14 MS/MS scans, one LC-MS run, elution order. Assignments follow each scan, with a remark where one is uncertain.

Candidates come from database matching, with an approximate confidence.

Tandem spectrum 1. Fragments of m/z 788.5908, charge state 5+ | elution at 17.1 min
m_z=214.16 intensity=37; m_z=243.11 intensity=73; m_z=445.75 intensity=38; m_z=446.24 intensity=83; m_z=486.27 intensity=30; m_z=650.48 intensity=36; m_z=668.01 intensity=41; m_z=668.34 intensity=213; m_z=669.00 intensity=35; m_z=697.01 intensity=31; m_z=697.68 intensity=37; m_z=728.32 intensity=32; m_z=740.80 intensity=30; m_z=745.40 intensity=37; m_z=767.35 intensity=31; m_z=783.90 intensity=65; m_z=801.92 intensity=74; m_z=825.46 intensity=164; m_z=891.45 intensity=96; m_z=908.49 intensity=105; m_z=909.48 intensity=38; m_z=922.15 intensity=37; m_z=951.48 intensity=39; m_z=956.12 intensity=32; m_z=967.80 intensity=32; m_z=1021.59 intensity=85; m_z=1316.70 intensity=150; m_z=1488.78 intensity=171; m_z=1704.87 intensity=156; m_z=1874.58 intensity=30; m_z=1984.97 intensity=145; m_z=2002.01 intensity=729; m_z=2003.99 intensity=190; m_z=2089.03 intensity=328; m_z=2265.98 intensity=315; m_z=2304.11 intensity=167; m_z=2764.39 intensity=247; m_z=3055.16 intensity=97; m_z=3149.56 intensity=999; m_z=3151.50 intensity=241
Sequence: unassigned

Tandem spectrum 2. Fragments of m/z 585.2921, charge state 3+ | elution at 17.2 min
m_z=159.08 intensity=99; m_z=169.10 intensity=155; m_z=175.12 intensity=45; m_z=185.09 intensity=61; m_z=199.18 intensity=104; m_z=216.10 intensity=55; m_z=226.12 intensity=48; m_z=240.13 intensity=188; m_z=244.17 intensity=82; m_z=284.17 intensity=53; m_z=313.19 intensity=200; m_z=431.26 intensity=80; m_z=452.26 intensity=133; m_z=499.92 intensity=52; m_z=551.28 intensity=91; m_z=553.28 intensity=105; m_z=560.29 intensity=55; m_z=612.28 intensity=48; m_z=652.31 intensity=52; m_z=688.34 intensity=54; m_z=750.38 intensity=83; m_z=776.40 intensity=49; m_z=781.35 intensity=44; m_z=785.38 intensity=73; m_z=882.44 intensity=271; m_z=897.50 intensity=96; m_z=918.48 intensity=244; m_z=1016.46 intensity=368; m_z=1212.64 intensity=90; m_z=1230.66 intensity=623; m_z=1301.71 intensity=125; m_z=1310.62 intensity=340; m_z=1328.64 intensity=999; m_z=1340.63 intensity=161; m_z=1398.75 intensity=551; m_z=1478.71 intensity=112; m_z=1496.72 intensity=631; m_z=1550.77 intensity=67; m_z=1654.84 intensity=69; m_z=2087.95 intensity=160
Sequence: ASVPAPSKPATQS[Phospho]PAHK (probable); else ASVPAPSKPAT[Phospho]QSPAHK (unlikely)
Ions assigned under the best match: 284.17 (y2); 452.26 (y4); 1016.46 (y9); 1328.64 (y12); 1496.72 (y14); 159.08 (b2); 918.48 (y9-H3PO4); 1230.66 (y12-H3PO4); 1310.62 (y12-H2O); 1398.75 (y14-H3PO4); 1478.71 (y14-H2O); 240.13 (b3-H2O); 169.10 (internal PA); 185.09 (internal PS); 313.19 (internal PSK)

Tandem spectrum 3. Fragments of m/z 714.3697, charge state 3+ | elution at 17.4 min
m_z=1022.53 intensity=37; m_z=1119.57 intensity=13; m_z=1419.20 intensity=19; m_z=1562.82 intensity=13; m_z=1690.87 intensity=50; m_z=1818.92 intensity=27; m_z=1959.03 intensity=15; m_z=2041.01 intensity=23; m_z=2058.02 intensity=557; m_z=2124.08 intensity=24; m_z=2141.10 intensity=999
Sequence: no confident match

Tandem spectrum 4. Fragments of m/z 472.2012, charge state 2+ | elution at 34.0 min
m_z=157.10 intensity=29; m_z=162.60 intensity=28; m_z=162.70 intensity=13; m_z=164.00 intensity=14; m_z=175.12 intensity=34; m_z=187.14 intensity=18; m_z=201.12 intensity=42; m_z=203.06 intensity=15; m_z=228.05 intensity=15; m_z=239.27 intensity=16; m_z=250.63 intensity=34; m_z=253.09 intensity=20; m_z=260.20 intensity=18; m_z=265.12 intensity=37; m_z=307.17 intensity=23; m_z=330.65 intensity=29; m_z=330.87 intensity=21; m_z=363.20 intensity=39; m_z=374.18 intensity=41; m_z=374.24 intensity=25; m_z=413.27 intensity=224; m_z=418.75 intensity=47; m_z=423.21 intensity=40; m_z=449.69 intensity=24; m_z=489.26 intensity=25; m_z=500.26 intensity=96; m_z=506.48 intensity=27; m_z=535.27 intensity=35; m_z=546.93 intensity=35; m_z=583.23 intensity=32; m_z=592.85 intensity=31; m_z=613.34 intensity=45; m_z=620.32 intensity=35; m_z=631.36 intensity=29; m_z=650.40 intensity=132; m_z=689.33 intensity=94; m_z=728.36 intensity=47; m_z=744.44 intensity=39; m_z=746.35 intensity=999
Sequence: VGS[Phospho]MDNIK (probable)
Ions assigned: 260.20 (y2); 374.24 (y3); 489.26 (y4); 157.10 (b2); 689.33 (y6-H3PO4); 746.35 (y7-H3PO4); 423.21 (p-H3PO4++)

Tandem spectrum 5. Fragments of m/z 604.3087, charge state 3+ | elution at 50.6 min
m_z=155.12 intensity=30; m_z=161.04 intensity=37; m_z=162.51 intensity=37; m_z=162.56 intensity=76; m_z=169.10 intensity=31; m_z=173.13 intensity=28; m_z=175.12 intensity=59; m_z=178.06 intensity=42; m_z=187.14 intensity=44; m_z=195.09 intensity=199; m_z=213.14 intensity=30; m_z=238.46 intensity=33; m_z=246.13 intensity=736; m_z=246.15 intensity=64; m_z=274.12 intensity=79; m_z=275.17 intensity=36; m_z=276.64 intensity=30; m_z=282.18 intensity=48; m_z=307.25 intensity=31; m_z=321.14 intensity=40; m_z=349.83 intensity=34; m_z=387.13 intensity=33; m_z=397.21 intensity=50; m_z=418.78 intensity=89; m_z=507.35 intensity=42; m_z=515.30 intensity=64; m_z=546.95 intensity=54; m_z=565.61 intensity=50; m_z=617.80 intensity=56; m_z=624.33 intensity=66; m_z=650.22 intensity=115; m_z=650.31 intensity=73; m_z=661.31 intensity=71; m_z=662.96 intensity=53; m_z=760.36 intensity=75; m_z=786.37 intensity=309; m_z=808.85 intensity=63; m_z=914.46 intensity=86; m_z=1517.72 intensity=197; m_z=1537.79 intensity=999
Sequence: C[Carbamidomethyl]IPALDNIKPANNDQK (likely)
Ions assigned: 275.17 (y2); 786.37 (y7); 914.46 (y8); 1537.79 (y14); 274.12 (b2); 760.36 (b14-NH3++); 246.13 (a2); 169.10 (internal PA); 282.18 (internal IPA); 397.21 (internal PALD); 624.33 (internal PALDNI)

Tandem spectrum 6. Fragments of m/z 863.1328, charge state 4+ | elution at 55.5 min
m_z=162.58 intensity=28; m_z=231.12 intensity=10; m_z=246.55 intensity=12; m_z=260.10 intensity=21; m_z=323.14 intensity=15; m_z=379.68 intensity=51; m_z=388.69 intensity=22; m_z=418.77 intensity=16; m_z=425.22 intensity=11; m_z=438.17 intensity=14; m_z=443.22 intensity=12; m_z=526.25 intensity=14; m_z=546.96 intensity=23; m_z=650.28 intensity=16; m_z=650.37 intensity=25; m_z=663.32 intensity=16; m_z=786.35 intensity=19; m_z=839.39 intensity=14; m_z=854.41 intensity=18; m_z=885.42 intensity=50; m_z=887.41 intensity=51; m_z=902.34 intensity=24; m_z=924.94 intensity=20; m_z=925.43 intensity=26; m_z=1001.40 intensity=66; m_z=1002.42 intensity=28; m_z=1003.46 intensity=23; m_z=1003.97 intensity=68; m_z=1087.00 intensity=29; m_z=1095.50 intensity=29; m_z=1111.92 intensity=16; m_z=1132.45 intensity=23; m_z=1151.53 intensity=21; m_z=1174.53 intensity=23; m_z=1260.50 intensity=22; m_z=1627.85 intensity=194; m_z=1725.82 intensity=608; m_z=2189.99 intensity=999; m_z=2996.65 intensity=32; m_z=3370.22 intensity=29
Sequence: no confident match

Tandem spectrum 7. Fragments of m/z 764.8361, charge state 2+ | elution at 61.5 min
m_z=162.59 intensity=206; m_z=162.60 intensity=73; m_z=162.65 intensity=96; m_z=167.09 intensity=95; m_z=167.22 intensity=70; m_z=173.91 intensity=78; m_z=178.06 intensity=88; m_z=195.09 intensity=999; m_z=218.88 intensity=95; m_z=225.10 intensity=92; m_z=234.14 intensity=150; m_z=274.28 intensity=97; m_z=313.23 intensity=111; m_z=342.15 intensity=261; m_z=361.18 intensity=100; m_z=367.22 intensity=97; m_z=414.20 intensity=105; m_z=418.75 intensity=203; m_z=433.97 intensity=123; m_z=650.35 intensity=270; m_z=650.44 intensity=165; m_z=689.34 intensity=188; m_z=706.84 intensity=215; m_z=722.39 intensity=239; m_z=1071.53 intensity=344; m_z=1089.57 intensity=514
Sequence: GHFTS[Phospho]TDDLLQSK (unlikely); else GHFTST[Phospho]DDLLQSK (unlikely); else GHFT[Phospho]STDDLLQSK (unlikely)
Ions assigned under the best match: 234.14 (y2); 195.09 (b2); 342.15 (b3); 167.09 (a2)

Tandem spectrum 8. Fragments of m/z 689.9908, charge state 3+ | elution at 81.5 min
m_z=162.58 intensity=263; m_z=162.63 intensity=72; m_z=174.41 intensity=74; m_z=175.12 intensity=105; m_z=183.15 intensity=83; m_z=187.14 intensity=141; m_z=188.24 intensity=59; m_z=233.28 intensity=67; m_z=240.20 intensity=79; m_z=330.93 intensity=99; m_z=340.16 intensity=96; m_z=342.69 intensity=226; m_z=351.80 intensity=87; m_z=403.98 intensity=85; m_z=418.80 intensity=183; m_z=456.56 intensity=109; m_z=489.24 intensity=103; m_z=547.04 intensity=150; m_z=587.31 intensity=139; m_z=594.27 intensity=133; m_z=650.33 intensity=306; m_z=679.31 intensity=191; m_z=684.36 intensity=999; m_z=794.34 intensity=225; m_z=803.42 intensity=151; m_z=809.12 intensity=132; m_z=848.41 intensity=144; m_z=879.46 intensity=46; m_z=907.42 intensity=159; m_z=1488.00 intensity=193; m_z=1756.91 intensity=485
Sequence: no confident match

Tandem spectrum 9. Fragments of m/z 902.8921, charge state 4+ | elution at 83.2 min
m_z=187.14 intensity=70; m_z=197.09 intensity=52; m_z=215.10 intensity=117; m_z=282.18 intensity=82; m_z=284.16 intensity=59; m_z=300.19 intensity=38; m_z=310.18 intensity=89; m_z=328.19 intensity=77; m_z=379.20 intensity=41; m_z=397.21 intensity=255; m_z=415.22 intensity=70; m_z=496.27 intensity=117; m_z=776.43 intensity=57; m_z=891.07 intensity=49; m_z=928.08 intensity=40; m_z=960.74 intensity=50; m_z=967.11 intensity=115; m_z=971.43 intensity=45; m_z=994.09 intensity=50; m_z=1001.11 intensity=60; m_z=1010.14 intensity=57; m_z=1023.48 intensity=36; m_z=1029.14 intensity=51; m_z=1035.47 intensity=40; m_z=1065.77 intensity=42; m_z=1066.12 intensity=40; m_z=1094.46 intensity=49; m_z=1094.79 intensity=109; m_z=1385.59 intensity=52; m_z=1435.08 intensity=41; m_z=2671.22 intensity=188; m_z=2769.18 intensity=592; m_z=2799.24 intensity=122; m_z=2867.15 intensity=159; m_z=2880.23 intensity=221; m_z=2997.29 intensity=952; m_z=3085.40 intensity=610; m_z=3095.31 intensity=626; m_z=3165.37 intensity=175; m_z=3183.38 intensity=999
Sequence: unassigned

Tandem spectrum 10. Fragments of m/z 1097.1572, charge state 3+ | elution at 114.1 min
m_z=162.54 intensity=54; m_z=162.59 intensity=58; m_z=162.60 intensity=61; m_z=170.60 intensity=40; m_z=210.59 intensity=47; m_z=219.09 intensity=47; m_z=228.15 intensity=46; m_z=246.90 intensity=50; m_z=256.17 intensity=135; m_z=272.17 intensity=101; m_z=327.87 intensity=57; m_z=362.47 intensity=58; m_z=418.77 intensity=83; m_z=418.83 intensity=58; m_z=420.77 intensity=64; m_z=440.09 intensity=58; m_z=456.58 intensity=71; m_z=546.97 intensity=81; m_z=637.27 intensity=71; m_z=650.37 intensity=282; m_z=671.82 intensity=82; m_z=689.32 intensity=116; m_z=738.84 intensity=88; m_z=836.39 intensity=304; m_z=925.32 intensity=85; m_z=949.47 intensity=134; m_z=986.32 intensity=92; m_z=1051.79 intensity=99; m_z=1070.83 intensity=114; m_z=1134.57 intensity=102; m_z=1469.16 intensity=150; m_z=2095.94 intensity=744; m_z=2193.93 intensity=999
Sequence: AALANEDC[Carbamidomethyl]PHIDQVIS[Phospho]PEDGQIFNSSEPR (possible)
Ions assigned: 272.17 (y2); 689.32 (y6); 836.39 (y7); 949.47 (y8); 1134.57 (y10); 256.17 (b3)

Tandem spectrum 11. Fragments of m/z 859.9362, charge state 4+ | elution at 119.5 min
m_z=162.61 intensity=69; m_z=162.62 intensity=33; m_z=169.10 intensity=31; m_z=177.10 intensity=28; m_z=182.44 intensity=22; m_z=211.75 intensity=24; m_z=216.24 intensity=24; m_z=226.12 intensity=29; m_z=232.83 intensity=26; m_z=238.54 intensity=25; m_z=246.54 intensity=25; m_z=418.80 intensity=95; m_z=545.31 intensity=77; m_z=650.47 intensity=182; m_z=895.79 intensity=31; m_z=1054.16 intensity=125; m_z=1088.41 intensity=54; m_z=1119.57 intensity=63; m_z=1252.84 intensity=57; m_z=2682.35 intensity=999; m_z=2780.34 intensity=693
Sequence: unassigned

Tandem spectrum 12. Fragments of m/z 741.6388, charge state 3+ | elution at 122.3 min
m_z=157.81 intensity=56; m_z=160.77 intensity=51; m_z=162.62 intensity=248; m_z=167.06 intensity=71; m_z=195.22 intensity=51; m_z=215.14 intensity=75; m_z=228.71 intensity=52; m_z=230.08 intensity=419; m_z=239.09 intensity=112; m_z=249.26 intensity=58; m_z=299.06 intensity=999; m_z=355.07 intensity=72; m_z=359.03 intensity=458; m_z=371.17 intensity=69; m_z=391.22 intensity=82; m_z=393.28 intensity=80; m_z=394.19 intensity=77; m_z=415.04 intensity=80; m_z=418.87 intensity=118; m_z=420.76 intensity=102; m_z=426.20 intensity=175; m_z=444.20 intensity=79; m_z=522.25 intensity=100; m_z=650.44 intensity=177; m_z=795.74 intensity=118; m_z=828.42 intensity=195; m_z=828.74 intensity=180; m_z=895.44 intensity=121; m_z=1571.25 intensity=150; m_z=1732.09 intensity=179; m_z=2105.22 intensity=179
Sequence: not identified

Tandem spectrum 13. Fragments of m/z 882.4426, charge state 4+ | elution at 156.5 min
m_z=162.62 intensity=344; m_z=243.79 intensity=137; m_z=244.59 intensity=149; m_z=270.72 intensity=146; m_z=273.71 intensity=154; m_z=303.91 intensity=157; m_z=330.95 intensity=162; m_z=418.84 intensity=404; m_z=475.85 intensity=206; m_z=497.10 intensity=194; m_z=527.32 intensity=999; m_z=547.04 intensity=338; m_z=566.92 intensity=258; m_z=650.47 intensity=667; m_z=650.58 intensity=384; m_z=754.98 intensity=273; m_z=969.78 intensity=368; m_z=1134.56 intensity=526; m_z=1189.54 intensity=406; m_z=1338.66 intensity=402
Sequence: not identified

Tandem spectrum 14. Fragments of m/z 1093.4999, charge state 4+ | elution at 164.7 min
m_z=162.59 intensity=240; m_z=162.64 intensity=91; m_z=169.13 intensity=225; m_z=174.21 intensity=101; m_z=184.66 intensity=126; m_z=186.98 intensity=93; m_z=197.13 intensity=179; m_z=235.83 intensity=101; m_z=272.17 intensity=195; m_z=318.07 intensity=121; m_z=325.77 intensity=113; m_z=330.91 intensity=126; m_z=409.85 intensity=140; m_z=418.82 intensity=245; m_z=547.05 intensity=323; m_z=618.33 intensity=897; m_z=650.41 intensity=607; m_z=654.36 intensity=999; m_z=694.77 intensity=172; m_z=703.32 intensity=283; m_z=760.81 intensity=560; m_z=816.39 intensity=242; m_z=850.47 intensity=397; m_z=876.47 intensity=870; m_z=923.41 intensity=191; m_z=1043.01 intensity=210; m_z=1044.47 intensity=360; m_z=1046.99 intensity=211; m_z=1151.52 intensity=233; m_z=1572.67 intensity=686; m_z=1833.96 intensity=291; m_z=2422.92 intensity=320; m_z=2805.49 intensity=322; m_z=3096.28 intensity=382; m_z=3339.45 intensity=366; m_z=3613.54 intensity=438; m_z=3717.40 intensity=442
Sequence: unassigned

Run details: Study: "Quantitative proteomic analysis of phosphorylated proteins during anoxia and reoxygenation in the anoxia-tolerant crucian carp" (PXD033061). The specimen is from Carassius carassius. Conditions of this sample: material: brain; extract: phosphopeptides (TiO2 enrichment). Protein digestion was performed with trypsin. The mass spectrometer used for acquisition was Q Exactive.